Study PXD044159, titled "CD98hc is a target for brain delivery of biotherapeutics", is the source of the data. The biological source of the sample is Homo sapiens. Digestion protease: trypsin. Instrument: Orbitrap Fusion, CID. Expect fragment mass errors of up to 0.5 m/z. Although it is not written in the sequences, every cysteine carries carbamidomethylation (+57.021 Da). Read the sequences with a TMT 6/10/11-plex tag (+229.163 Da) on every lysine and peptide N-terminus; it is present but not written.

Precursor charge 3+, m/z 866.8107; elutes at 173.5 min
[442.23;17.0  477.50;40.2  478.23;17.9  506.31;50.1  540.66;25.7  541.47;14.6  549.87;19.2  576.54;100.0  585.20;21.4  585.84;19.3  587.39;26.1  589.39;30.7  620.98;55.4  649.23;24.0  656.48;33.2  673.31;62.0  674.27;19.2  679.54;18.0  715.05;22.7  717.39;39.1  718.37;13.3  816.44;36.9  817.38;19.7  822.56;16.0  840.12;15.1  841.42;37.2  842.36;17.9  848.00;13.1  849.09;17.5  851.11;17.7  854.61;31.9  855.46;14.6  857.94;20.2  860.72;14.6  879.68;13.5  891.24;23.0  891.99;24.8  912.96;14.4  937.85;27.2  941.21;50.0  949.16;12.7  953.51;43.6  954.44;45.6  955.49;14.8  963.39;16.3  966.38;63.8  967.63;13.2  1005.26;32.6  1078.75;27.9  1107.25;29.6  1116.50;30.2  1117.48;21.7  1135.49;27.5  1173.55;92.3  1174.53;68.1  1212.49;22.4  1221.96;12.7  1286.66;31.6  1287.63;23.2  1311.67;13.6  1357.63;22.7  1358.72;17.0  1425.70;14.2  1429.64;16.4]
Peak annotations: 442.23 y4 | 589.39 y5 | 717.39 y6 | 816.44 y7 | 953.51 y8 | 1116.50 y9 | 1173.55 y10 | 587.39 y10 2+ | 1286.66 y11 | 1357.63 y12 | 679.54 y12 2+ | 715.05 y13 2+ | 822.56 y16 2+ | 673.31 b4 | 841.42 b6 | 954.44 b7 | 620.98 b11 2+ | 1311.67 b12 | 656.48 b12 2+ | 941.21 b17 2+ | 1005.26 b18 2+ | 1078.75 b19 2+ | 1107.25 b20 2+ | 860.72 prec-H2O 3+ | 674.27 b4 isotope | 718.37 y6 isotope | 817.38 y7 isotope | 842.36 b6 isotope | 955.49 b7 isotope | 1117.48 y9 isotope | 1174.53 y10 isotope | 1287.63 y11 isotope | 1358.72 y12 isotope
Best candidate: VSWAPALGSAAALGYHVQFGPLR picked at isotope +1 - 0.90
Modified residues: only the fixed ones; Chemical formula: C119[13C]4H186N31[15N]O30; Explained intensity: 58%; Residues whose order the peaks leave open: V1-A4, P5-A6, G8-A10, P21-R23